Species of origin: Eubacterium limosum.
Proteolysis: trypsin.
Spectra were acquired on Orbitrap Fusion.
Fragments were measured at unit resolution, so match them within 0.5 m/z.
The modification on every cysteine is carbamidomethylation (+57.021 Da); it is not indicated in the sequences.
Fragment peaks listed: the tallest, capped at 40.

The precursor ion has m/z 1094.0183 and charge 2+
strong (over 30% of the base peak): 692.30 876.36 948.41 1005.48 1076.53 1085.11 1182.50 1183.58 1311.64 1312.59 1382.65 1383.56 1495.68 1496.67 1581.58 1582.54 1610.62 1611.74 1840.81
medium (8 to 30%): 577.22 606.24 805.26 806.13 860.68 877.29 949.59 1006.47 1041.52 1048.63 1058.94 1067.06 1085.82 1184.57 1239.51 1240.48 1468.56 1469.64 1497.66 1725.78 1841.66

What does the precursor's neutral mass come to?
2186.022 Da, i.e. (m/z − 1.00728) × 2.

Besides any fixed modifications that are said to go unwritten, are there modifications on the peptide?
No, none.

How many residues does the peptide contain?
Length: 19 residues.

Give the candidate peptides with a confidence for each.
KEGFDDIAESFTQICVAEK, 0.99

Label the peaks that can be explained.
b5 (577.22); y5 (606.24); b6 (692.30); b7 (805.26); b8 (876.36); b8 isotope (877.29); y8 (948.41); y8 isotope (949.59); b9 (1005.48); b9 isotope (1006.47); prec-18^2+ (1085.11); prec-17^2+ (1085.82); y10 (1182.50); y10 isotope (1183.58); b11 (1239.51); b11 isotope (1240.48); y11 (1311.64); y11 isotope (1312.59); y12 (1382.65); y12 isotope (1383.56); b13 (1468.56); b13 isotope (1469.64); y13 (1495.68); y13 isotope (1496.67); b14 (1581.58); y14 (1610.62); y14 isotope (1611.74); y15 (1725.78); b16 (1840.81); b16 isotope (1841.66)

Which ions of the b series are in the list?
b5, b6, b7, b8, b9, b11, b13, b14 and b16.

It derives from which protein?
Rubrerythrin family protein (B2M23_00375, A0AAC9QQV6), residues 117 to 135.

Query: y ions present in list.
y5, y8, y10, y11, y12, y13, y14 and y15.

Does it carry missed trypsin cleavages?
1 missed: after K1.